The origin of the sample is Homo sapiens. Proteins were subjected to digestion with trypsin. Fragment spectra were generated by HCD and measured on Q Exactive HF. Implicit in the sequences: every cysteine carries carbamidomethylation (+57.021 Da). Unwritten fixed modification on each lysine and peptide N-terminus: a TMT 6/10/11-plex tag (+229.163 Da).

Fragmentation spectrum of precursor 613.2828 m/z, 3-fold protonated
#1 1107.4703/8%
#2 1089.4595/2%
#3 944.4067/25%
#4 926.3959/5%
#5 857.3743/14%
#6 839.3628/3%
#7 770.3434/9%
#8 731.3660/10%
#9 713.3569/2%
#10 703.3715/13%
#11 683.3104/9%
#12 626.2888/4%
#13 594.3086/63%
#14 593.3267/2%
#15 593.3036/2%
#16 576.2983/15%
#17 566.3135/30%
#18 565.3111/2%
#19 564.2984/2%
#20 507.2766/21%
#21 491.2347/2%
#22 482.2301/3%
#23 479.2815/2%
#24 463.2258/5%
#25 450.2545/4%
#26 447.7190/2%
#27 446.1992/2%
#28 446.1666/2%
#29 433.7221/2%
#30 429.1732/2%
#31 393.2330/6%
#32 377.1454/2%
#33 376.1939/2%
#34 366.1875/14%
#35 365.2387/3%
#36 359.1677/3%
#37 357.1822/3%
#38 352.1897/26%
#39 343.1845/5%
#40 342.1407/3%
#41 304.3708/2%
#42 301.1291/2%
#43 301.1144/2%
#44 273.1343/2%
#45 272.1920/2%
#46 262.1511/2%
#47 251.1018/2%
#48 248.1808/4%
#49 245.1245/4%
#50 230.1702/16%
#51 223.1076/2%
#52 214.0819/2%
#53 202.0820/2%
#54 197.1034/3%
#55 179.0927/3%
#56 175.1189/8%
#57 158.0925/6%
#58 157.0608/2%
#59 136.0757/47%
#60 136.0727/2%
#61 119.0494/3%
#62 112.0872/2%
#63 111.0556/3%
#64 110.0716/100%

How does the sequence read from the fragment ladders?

Converting the precursor at m/z 613.2828 (3+) to neutral mass gives 1836.827 Da.

y ladder as read from the C-terminus, with water plus a proton (19.018) as the base:
y1 175.1189: +156.1011 = R
y2 262.1511: +87.0322 = S
y3 376.1939: +114.0428 = N
y4 463.2258: +87.0319 = S
y5 626.2888: +163.0630 = Y
y6 683.3104: +57.0216 = G
y7 770.3434: +87.0330 = S
y8 857.3743: +87.0309 = S
y9 944.4067: +87.0324 = S
y10 1107.4703: +163.0636 = Y
Difference between MH+ and the last y ion: 730.36 = a gap, not read here

b ladder (N-terminus first), start = proton (1.007):
b1 393.2330: +392.2257 = Y with the terminal +229.16
b2 450.2545: +57.0215 = G
b3 507.2766: +57.0221 = G
b4 594.3086: +87.0320 = S
b5 731.3660: +137.0574 = H

YGGSHYSSSGYSNSR is the matched peptide, and its calculated mass is 1836.823 Da.

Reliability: 99%
Ion assignments: 175.12: y1, 262.15: y2, 376.19: y3, 463.23: y4, 626.29: y5, 683.31: y6, 770.34: y7, 857.37: y8, 944.41: y9, 1107.47: y10, 393.23: b1, 450.25: b2, 507.28: b3, 594.31: b4, 731.37: b5, 366.19: b5++, 447.72: b6++, 491.23: b7++, 158.09: y1-NH3, 245.12: y2-NH3, 359.17: y3-NH3, 446.20: y4-NH3, 839.36: y8-H2O, 926.40: y9-H2O, 1089.46: y10-H2O, 576.30: b4-H2O, 713.36: b5-H2O, 357.18: b5-H2O++, 482.23: b7-H2O++, 365.24: a1, 479.28: a3, 566.31: a4, 703.37: a5, 202.08: int SN, 223.11: int YS-CO, 251.10: int YS, 273.13: int HY-CO, 301.13: int HY, 110.07: immonium H, 112.09: immonium R-NH3, 136.08: immonium Y, 230.17: intact tag